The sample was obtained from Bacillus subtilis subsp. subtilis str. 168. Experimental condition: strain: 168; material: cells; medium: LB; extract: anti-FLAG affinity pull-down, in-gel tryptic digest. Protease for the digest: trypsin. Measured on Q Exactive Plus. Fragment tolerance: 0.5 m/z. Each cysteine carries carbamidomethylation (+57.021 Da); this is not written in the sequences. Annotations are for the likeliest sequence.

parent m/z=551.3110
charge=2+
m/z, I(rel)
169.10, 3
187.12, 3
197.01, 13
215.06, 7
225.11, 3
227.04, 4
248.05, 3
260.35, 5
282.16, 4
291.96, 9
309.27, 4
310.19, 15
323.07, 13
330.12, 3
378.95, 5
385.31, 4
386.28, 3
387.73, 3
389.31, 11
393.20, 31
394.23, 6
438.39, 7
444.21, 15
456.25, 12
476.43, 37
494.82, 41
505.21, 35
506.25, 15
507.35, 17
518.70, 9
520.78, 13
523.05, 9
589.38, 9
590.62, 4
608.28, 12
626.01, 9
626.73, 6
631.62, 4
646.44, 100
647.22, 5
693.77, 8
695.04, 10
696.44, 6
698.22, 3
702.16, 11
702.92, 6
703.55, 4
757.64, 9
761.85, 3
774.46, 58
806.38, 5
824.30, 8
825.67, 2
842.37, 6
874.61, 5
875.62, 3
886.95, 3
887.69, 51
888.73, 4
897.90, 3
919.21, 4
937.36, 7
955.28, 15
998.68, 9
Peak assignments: {"a2": 187.12, "b2-H2O": 197.01, "b2": 215.06, "y2": 260.35, "b3-H2O": 310.19, "y7(2+)": 387.73, "y3": 389.31, "b4-H2O": 438.39, "y8(2+)": 444.21, "b4": 456.25, "y4": 476.43, "y9(2+)": 494.82, "y5": 589.38, "b6-H2O": 608.28, "y6": 646.44, "b7-NH3": 696.44, "y7": 774.46, "b8": 842.37, "y8": 887.69, "y8 M+1": 888.73}
Interpretation: [+42.0106]-ATLQGLSELK
Match confidence: 60%